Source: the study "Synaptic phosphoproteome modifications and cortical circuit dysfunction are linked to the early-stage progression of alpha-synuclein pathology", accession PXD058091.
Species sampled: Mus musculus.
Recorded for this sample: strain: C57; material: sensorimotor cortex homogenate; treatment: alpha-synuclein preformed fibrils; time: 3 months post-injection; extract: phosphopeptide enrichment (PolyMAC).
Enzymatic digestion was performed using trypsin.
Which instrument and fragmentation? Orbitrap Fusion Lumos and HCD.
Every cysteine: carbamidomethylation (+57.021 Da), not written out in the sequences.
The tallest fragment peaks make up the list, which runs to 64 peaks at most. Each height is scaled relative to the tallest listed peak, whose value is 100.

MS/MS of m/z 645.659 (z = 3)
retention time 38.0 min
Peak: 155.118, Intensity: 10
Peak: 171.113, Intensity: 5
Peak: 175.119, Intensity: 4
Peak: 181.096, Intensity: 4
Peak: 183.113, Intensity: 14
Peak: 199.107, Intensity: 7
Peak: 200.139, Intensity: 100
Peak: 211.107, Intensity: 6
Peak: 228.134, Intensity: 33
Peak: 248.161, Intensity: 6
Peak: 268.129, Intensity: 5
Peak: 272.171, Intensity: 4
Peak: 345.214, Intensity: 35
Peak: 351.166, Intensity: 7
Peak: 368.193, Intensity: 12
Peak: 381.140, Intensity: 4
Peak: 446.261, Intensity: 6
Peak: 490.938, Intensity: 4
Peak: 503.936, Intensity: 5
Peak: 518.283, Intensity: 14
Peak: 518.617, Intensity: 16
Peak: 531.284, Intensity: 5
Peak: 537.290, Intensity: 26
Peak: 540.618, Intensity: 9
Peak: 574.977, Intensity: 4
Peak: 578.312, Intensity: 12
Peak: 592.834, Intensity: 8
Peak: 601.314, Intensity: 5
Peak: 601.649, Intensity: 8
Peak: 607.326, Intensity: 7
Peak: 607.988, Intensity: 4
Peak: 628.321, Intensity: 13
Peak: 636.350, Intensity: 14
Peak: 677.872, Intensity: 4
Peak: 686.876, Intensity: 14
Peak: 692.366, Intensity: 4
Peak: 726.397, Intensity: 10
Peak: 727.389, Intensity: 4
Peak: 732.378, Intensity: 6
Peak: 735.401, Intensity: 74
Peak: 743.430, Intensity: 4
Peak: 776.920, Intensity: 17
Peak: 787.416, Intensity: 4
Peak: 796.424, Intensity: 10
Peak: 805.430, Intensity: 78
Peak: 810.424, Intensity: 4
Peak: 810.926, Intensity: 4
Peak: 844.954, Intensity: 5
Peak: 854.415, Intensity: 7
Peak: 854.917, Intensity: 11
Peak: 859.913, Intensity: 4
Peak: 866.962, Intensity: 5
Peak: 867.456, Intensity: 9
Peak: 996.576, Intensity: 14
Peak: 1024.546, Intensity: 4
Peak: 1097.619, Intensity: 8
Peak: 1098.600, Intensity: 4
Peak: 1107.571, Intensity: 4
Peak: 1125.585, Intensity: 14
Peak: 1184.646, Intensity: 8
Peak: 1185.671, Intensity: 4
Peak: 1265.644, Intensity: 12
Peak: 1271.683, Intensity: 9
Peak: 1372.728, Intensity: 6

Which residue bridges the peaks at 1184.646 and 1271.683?
Difference 87.037, in line with serine (S) (residue mass 87.032).

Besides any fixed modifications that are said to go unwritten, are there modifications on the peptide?
Yes. Modification entry: phosphorylation on T4.

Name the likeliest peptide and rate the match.
1) NLGT[Phospho]PTSSTPRPSITPTK	near certain, 99%

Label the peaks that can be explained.
y2 at 248.161, y3 at 345.214, y4 at 446.261, y7 at 743.430, y9 at 996.576, y10 at 1097.619, y11 at 1184.646, y11(2+) at 592.834, y12 at 1271.683, y12(2+) at 636.350, y13 at 1372.728, y13(2+) at 686.876, y14(2+) at 735.401, y16(2+) at 854.415, b2 at 228.134, y7-17 at 726.397, y13-18(2+) at 677.872, y15-98(2+) at 776.920, y16-98(2+) at 805.430, b2-17 at 211.107, b3-17 at 268.129, b4-98 at 368.193, a2 at 200.139, internal LG at 171.113, internal PT-18 at 181.096, internal PT at 199.107, y16(2+) 13C at 854.917

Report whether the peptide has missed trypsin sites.
Zero missed sites.

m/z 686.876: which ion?
The signal at m/z 686.876 corresponds to y13(2+), namely the last 13 residues (TSSTPRPSITPTK), charge 2+.

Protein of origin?
Phospholipid transfer protein C2CD2L (C2cd2l, Q80X80), residues 414 to 431; the same sequence is also encoded elsewhere (other genes: 1).